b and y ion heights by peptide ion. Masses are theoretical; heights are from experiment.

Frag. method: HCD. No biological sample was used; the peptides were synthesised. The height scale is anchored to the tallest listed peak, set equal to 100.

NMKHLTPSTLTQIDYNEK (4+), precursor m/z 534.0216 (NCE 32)
BEGIN PEAKS
m_z: 147.11 RelativeIntensity: 16.0 label: y_1
m_z: 246.09 RelativeIntensity: 3.0 label: b_2
m_z: 276.16 RelativeIntensity: 13.0 label: y_2
m_z: 363.19 RelativeIntensity: 9.0 label: b_6^2+
m_z: 390.20 RelativeIntensity: 26.0 label: y_3
m_z: 408.89 RelativeIntensity: 3.0 label: b_11^3+
m_z: 411.72 RelativeIntensity: 2.0 label: b_7^2+
m_z: 455.23 RelativeIntensity: 11.0 label: b_8^2+
m_z: 505.76 RelativeIntensity: 63.0 label: b_9^2+
m_z: 511.24 RelativeIntensity: 3.0 label: b_4
m_z: 527.61 RelativeIntensity: 8.0 label: b_14^3+
m_z: 553.26 RelativeIntensity: 51.0 label: y_4
m_z: 562.30 RelativeIntensity: 31.0 label: b_10^2+
m_z: 612.82 RelativeIntensity: 14.0 label: b_11^2+
m_z: 624.33 RelativeIntensity: 12.0 label: b_5
m_z: 668.29 RelativeIntensity: 100.0 label: y_5
m_z: 676.85 RelativeIntensity: 9.0 label: b_12^2+
m_z: 725.38 RelativeIntensity: 34.0 label: b_6
m_z: 781.37 RelativeIntensity: 82.0 label: y_6
m_z: 909.43 RelativeIntensity: 18.0 label: y_7
m_z: 1010.51 RelativeIntensity: 13.0 label: b_9
END PEAKS

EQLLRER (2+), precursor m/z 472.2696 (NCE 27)
BEGIN PEAKS
m_z: 175.12 RelativeIntensity: 63.0 label: y_1
m_z: 258.11 RelativeIntensity: 21.0 label: b_2
m_z: 287.18 RelativeIntensity: 3.0 label: y_4^2+
m_z: 304.16 RelativeIntensity: 16.0 label: y_2
m_z: 343.72 RelativeIntensity: 9.0 label: y_5^2+
m_z: 371.19 RelativeIntensity: 6.0 label: b_3
m_z: 407.75 RelativeIntensity: 100.0 label: y_6^2+
m_z: 460.26 RelativeIntensity: 4.0 label: y_3
m_z: 573.35 RelativeIntensity: 8.0 label: y_4
m_z: 640.38 RelativeIntensity: 9.0 label: b_5
m_z: 686.43 RelativeIntensity: 12.0 label: y_5
m_z: 769.42 RelativeIntensity: 42.0 label: b_6
m_z: 814.49 RelativeIntensity: 2.0 label: y_6
END PEAKS

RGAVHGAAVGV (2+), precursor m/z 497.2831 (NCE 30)
BEGIN PEAKS
m_z: 118.09 RelativeIntensity: 1.0 label: y_1
m_z: 175.11 RelativeIntensity: 4.0 label: y_2
m_z: 261.15 RelativeIntensity: 3.0 label: b_5^2+
m_z: 274.18 RelativeIntensity: 3.0 label: y_3
m_z: 289.66 RelativeIntensity: 9.0 label: b_6^2+
m_z: 325.18 RelativeIntensity: 42.0 label: b_7^2+
m_z: 345.21 RelativeIntensity: 1.0 label: y_4
m_z: 360.70 RelativeIntensity: 100.0 label: b_8^2+
m_z: 384.24 RelativeIntensity: 2.0 label: b_4
m_z: 410.23 RelativeIntensity: 22.0 label: b_9^2+
m_z: 438.74 RelativeIntensity: 16.0 label: b_10^2+
m_z: 521.29 RelativeIntensity: 6.0 label: b_5
m_z: 578.32 RelativeIntensity: 1.0 label: b_6
m_z: 649.35 RelativeIntensity: 4.0 label: b_7
m_z: 720.39 RelativeIntensity: 11.0 label: b_8
m_z: 819.46 RelativeIntensity: 3.0 label: b_9
m_z: 876.48 RelativeIntensity: 1.0 label: b_10
END PEAKS

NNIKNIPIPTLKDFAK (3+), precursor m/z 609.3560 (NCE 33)
BEGIN PEAKS
m_z: 147.11 RelativeIntensity: 13.0 label: y_1
m_z: 218.15 RelativeIntensity: 4.0 label: y_2
m_z: 229.09 RelativeIntensity: 28.0 label: b_2
m_z: 342.18 RelativeIntensity: 19.0 label: b_3
m_z: 349.20 RelativeIntensity: 5.0 label: b_6^2+
m_z: 361.22 RelativeIntensity: 1.0 label: y_6^2+
m_z: 365.22 RelativeIntensity: 13.0 label: y_3
m_z: 397.73 RelativeIntensity: 16.0 label: b_7^2+
m_z: 411.74 RelativeIntensity: 4.0 label: y_7^2+
m_z: 454.27 RelativeIntensity: 2.0 label: b_8^2+
m_z: 460.27 RelativeIntensity: 68.0 label: y_8^2+
m_z: 470.27 RelativeIntensity: 4.0 label: b_4
m_z: 480.25 RelativeIntensity: 13.0 label: y_4
m_z: 565.33 RelativeIntensity: 2.0 label: y_10^2+
m_z: 584.32 RelativeIntensity: 23.0 label: b_5
m_z: 608.34 RelativeIntensity: 13.0 label: y_5
m_z: 609.86 RelativeIntensity: 3.0 label: b_11^2+
m_z: 697.40 RelativeIntensity: 80.0 label: b_6
m_z: 721.42 RelativeIntensity: 15.0 label: y_6
m_z: 731.42 RelativeIntensity: 2.0 label: b_13^2+
m_z: 742.95 RelativeIntensity: 5.0 label: y_13^2+
m_z: 794.45 RelativeIntensity: 6.0 label: b_7
m_z: 822.47 RelativeIntensity: 17.0 label: y_7
m_z: 907.54 RelativeIntensity: 11.0 label: b_8
m_z: 919.52 RelativeIntensity: 100.0 label: y_8
m_z: 1032.61 RelativeIntensity: 3.0 label: y_9
m_z: 1129.66 RelativeIntensity: 6.0 label: y_10
END PEAKS

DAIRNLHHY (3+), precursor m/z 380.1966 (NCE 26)
BEGIN PEAKS
m_z: 182.08 RelativeIntensity: 8.2 label: y_1
m_z: 187.07 RelativeIntensity: 9.3 label: b_2
m_z: 285.15 RelativeIntensity: 3.1 label: y_4^2+
m_z: 319.14 RelativeIntensity: 18.6 label: y_2
m_z: 342.20 RelativeIntensity: 3.1 label: b_6^2+
m_z: 410.72 RelativeIntensity: 2.1 label: b_7^2+
m_z: 420.22 RelativeIntensity: 19.6 label: y_6^2+
m_z: 456.20 RelativeIntensity: 12.4 label: y_3
m_z: 456.26 RelativeIntensity: 2.1 label: b_4
m_z: 476.76 RelativeIntensity: 100.0 label: y_7^2+
m_z: 479.25 RelativeIntensity: 6.2 label: b_8^2+
m_z: 512.28 RelativeIntensity: 30.9 label: y_8^2+
m_z: 570.30 RelativeIntensity: 8.2 label: b_5
m_z: 683.38 RelativeIntensity: 2.1 label: b_6
m_z: 820.44 RelativeIntensity: 9.3 label: b_7
END PEAKS